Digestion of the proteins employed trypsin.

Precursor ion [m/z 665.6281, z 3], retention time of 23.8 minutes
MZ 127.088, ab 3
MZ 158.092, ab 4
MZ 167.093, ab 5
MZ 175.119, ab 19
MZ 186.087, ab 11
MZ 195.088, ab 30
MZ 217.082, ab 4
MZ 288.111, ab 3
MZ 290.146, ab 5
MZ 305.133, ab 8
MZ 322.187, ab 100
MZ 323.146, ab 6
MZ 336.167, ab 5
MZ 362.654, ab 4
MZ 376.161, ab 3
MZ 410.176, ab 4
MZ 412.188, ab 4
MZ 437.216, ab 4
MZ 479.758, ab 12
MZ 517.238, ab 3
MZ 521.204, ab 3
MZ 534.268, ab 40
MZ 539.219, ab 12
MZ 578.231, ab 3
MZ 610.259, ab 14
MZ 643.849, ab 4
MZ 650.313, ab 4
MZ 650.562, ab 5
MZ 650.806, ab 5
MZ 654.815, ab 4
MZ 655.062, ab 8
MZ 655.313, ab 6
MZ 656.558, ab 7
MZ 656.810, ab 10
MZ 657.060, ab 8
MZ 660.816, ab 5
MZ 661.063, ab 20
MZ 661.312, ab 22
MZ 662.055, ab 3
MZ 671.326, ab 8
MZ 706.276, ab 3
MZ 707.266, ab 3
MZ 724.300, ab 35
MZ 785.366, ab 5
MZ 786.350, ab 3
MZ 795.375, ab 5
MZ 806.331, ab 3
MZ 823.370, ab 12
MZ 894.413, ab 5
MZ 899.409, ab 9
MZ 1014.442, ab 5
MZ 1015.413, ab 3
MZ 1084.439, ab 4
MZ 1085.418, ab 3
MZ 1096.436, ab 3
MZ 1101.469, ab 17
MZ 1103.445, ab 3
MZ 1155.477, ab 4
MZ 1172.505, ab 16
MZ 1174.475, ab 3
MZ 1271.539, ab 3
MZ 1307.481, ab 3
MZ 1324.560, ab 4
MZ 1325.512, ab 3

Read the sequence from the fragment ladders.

Precursor record: m/z 665.6281 | charge 3+ | neutral mass 1993.862 Da.

y ions read from the C-terminal end; the starting point is water plus a proton (19.018):
y1 175.119: +156.101 = R
y2 322.187: +147.068 = F
y3 437.216: +115.029 = D
y4 534.268: +97.052 = P
y5 671.326: +137.058 = H
y6 785.366: +114.040 = N
y7 899.409: +114.043 = N
y8 1014.442: +115.033 = D
y9 1101.469: +87.027 = S
y10 1172.505: +71.036 = A
Interval from the last y ion to the full peptide (MH+): 822.36 = an unread stretch

b ions in order from the N-terminus, measured from a proton (1.007):
b2 195.088: +194.081 = a gap consistent with G + H
b3 323.146: +128.058 = Q
b4 410.176: +87.030 = S
b5 539.219: +129.043 = E
b6 610.259: +71.040 = A
b7 724.300: +114.041 = N
b8 823.370: +99.070 = V
b9 894.413: +71.043 = A
b 1324.560: +430.147 = an unread stretch

Combined: [194.081 Da]QSEANVASDNNHPDFR. These steps give only the mass of each gap.

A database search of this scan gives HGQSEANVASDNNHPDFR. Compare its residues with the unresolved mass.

Gap 194.081 -> HG (194.080)
Its calculated mass is 1993.863 Da, and the precursor gives 1993.862.

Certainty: 0.99
Fragment ions: {"175.119": "y1", "322.187": "y2", "437.216": "y3", "534.268": "y4", "671.326": "y5", "336.167": "y5++", "785.366": "y6", "899.409": "y7", "1014.442": "y8", "1101.469": "y9", "1172.505": "y10", "195.088": "b2", "323.146": "b3", "410.176": "b4", "539.219": "b5", "610.259": "b6", "724.300": "b7", "362.654": "b7++", "823.370": "b8", "412.188": "b8++", "894.413": "b9", "1324.560": "b13", "158.092": "y1-NH3", "517.238": "y4-NH3", "1084.439": "y9-NH3", "1155.477": "y10-NH3", "305.133": "b3-H2O", "167.093": "a2", "795.375": "a8", "186.087": "internal-GQ", "217.082": "internal-SE"}